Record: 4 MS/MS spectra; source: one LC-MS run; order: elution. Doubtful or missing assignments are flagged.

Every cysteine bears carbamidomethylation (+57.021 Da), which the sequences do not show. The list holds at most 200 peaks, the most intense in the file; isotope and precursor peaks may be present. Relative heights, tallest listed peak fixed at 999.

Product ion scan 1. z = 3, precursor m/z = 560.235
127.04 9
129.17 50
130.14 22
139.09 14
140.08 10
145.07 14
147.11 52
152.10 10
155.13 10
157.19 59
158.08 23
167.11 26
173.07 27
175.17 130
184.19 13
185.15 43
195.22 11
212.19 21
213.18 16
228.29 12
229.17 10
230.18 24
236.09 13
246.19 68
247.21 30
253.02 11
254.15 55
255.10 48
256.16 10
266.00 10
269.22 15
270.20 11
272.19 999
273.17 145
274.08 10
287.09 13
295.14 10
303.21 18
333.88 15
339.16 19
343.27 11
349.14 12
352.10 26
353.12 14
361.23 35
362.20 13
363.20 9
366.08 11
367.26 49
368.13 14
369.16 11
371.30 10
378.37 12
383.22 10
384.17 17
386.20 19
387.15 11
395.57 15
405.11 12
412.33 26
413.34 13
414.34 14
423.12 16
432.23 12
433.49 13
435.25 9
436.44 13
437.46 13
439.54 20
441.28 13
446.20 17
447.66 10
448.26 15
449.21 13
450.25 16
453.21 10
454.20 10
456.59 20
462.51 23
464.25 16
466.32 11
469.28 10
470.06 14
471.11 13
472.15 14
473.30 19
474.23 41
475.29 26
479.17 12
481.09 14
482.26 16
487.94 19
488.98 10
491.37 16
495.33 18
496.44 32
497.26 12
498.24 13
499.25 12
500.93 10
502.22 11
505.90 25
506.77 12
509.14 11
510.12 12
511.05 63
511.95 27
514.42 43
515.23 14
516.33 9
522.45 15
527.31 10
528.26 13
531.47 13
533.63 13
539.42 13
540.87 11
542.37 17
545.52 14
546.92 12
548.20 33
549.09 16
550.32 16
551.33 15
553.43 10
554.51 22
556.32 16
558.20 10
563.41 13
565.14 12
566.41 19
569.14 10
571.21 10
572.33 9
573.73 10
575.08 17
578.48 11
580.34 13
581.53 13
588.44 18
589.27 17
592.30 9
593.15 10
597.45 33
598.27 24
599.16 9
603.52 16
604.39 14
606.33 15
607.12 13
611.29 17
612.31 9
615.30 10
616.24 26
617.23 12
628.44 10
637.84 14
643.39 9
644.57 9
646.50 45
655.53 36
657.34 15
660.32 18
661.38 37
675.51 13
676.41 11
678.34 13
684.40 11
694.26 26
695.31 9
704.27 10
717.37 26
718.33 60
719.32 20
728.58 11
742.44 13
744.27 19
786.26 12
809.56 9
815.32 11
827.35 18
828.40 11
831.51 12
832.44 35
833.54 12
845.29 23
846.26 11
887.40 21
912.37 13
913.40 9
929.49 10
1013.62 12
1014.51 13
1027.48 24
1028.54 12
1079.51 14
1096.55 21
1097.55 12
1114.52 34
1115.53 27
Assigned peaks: 175.17 = y1, 272.19 = y2, 474.23 = y4, 185.15 = b2, 352.10 = b3, 694.26 = b6, 887.40 = y8-H3PO4, 167.11 = b2-H2O, 367.26 = b4-H3PO4, 368.13 = b4-H3PO4 isotope, 695.31 = b6 isotope
Rank 1: PSS(+79.97)LTKTES(+79.97)NSDPR
Match confidence: about even
Could also be: PSS(+79.97)LTKT(+79.97)ESNSDPR [less likely]; PS(+79.97)SLTKTES(+79.97)NSDPR [less likely]
Positional isomers that this scan does not fully resolve.
Observed mass: 1677.683 Da

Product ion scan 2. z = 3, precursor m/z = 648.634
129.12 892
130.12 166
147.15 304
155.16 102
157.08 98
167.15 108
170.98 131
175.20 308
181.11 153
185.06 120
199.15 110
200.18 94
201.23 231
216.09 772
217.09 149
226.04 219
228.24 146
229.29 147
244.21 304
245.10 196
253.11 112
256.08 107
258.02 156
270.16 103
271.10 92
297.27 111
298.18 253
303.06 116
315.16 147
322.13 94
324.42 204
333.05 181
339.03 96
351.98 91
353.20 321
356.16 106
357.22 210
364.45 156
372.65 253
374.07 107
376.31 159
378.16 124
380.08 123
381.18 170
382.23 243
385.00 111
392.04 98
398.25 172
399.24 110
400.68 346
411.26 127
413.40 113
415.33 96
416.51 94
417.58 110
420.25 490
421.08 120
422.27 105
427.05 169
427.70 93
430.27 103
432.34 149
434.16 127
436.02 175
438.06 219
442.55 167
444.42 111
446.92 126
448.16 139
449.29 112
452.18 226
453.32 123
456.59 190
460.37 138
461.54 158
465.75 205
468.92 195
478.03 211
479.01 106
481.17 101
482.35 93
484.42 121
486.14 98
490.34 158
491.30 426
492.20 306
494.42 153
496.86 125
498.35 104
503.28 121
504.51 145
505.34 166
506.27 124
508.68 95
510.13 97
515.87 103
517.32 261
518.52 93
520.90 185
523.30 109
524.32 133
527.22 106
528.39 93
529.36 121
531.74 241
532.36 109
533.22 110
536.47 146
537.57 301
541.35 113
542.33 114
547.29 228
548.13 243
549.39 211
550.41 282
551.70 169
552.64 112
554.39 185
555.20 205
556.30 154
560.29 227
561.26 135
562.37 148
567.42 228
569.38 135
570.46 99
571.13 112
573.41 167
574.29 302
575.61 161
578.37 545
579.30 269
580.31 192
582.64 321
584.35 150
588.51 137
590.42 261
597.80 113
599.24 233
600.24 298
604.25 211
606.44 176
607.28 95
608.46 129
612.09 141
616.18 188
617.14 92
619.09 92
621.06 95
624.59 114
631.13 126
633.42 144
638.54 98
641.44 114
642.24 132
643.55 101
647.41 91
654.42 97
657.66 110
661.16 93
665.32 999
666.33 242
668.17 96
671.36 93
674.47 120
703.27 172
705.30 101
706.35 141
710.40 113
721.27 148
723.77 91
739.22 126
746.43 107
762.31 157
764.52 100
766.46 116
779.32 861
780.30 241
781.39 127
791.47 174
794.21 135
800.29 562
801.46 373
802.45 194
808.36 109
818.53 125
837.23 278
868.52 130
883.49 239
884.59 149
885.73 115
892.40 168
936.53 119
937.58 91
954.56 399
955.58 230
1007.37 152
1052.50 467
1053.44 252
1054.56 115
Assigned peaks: 175.20 = y1, 420.25 = y4, 491.30 = y5, 578.37 = y6, 665.32 = y7, 779.32 = y8, 892.40 = y9, 446.92 = y9++, 216.09 = b2, 1052.50 = b10, 574.29 = b11-H2O++, 421.08 = y4 isotope, 579.30 = y6 isotope, 666.33 = y7 isotope, 780.30 = y8 isotope, 1053.44 = b10 isotope
Rank 1: SKPSS(+79.97)PTATDINSSASASR
Match confidence: more likely than not
Could also be: SKPS(+79.97)SPTATDINSSASASR [less likely]; SKPSSPT(+79.97)ATDINSSASASR [less likely]
Positional isomers that this scan does not fully resolve.
Observed mass: 1942.880 Da

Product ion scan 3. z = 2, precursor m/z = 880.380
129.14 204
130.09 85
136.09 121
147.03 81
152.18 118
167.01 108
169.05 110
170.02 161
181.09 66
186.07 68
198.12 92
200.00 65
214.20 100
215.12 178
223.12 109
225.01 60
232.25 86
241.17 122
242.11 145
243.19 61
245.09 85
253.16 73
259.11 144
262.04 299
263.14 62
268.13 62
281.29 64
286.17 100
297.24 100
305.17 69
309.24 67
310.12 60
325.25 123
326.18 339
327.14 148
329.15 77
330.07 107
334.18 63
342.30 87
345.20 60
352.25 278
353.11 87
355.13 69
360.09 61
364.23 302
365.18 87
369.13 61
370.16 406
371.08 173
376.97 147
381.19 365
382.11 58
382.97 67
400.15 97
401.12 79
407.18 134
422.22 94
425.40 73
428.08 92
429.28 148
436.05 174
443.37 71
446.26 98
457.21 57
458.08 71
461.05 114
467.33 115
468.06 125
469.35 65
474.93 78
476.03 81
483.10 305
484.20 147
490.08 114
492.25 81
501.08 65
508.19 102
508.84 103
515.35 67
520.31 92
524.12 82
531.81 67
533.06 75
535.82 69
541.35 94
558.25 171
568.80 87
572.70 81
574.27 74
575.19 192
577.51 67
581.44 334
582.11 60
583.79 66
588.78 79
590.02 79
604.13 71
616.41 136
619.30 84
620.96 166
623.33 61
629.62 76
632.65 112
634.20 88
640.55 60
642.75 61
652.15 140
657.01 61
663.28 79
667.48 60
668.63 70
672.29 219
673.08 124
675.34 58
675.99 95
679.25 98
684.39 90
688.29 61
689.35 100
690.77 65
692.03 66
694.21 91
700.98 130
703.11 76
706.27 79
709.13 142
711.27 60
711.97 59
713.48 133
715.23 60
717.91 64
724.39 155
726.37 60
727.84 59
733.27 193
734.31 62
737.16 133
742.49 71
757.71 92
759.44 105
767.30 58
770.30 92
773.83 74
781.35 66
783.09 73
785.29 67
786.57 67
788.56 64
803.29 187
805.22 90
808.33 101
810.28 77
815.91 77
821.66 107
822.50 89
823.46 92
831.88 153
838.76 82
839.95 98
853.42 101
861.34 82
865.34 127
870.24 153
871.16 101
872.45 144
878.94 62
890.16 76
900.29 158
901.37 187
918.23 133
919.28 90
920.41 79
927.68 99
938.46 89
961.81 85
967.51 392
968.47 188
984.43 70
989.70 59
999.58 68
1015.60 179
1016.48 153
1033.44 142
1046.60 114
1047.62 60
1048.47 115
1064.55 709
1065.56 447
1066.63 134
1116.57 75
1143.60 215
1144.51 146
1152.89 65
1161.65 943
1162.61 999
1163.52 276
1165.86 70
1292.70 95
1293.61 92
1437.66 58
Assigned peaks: 147.03 = y1, 262.04 = y2, 733.27 = y6, 870.24 = y7, 967.51 = y8, 1064.55 = y9, 1161.65 = y10, 581.44 = y10++, 1292.70 = y11, 468.06 = b4, 129.14 = y1-H2O, 242.11 = b3-H3PO4, 370.16 = b4-H3PO4, 582.11 = b5-NH3, 679.25 = b6-NH3, 241.17 = a2, 734.31 = y6 isotope, 871.16 = y7 isotope, 968.47 = y8 isotope, 1065.56 = y9 isotope, 1293.61 = y11 isotope
Rank 1: T(+79.97)SAQMPPPHENIDDK
Match confidence: more likely than not
Could also be: TS(+79.97)AQMPPPHENIDDK [less likely]
Positional isomers that this scan does not fully resolve.
Observed mass: 1758.745 Da

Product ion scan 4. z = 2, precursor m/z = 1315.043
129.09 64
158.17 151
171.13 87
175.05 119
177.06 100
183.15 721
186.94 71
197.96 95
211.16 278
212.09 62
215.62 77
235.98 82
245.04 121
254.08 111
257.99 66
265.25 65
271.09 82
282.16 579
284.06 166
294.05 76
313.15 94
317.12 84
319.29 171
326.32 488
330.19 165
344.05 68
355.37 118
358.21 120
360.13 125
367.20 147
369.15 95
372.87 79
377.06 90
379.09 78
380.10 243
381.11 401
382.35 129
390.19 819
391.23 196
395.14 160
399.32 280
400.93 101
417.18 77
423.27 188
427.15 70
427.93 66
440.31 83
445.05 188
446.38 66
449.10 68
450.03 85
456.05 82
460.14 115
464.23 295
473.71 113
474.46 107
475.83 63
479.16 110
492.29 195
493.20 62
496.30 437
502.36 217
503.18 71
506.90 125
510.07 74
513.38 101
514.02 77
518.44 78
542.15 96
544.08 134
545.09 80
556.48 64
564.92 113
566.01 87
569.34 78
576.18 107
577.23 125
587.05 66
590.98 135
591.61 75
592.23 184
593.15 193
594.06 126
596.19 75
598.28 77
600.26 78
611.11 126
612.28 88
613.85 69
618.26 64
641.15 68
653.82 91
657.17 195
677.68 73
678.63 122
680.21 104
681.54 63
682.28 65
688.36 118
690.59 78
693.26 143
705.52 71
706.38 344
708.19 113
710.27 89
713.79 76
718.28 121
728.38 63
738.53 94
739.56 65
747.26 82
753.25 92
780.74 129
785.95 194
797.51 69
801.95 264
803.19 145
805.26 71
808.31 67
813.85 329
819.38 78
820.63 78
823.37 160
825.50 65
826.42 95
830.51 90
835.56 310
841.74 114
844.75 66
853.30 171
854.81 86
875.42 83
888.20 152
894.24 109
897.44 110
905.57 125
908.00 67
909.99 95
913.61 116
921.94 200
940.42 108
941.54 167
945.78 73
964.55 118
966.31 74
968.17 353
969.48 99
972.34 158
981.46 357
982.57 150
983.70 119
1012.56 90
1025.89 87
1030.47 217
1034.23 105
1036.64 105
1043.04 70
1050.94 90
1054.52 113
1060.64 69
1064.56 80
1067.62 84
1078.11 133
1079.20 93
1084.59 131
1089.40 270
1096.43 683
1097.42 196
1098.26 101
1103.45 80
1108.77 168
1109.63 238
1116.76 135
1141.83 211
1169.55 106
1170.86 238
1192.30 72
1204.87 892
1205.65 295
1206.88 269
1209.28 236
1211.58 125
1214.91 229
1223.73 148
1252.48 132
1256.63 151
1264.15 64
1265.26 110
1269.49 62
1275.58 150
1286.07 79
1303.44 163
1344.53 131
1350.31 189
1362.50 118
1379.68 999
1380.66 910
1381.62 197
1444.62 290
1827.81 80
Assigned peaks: 175.05 = y1, 319.29 = y3, 390.19 = y4, 592.23 = y6, 693.26 = y7, 894.24 = y9, 981.46 = y10, 1096.43 = y11, 1211.58 = y12, 1379.68 = y14, 913.61 = y18++, 479.16 = b4, 284.06 = b3-H3PO4, 381.11 = b4-H3PO4, 496.30 = b5-H3PO4, 576.18 = b5-H2O, 593.15 = b6-H3PO4, 706.38 = b7-H3PO4, 853.30 = b8-H3PO4, 940.42 = b9-H3PO4, 391.23 = y4 isotope, 982.57 = y10 isotope, 1097.42 = y11 isotope, 1380.66 = y14 isotope
Rank 1: DVS(+79.97)PDPIFSPDPADDSSNTSDAGSR
Match confidence: highly likely
Could also be: DVSPDPIFS(+79.97)PDPADDSSNTSDAGSR [less likely]
Positional isomers that this scan does not fully resolve.
Share of listed intensity explained: 24% | Bond coverage: 12 of 24 | Observed mass: 2628.071 Da | Residues the ladder does not order: D1-P4, D5-I7, F8-D11, P12-A13, S17-N18, S20-D21, G23-S24

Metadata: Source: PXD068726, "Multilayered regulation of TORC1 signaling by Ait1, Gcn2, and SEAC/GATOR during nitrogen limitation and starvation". Material from Saccharomyces cerevisiae was analysed. The study examines how the TORC1 regulators Ait1, Gcn2 and SEAC/GATOR tune TORC1 signalling in budding yeast as cells shift from glutamine to proline medium and then to complete nitrogen starvation. Phosphoproteomics, with total protein measured from the enrichment flow-through, is compared across mutant strains and nitrogen conditions. Proteins were subjected to digestion with trypsin. Mass spectrometer: Orbitrap Fusion Lumos. Fragments were measured at unit resolution, so match them within 0.5 m/z.